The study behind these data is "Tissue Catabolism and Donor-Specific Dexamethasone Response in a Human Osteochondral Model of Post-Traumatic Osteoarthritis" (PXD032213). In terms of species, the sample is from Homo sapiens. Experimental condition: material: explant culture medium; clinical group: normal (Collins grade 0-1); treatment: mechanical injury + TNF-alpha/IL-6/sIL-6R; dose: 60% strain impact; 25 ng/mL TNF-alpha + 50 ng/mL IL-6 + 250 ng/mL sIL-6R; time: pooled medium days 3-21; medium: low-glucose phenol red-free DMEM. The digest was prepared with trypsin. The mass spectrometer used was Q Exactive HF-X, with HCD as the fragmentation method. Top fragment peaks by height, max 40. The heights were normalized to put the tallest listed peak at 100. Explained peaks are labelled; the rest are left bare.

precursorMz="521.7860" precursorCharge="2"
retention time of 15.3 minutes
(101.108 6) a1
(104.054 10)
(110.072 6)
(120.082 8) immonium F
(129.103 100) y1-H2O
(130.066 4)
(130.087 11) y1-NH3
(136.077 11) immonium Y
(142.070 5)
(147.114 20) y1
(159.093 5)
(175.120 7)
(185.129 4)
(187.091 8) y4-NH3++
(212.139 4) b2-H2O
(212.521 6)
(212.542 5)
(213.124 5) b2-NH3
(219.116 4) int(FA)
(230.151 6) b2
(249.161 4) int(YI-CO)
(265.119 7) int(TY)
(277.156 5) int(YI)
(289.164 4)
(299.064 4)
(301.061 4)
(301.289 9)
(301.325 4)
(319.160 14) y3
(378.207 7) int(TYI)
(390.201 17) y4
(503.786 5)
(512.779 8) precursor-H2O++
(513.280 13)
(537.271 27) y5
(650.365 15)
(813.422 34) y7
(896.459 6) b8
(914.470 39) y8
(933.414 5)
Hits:
  KTYIFAGDK, 0.99
Mods: none
Monoisotopic mass: 1041.5495 Da
Backbone bonds with an ion: 6 of 8
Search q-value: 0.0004
Source protein: 72 kDa type IV collagenase (MMP2, P08253)
Order not fixed by the main ion series: Y3-I4, G7-D8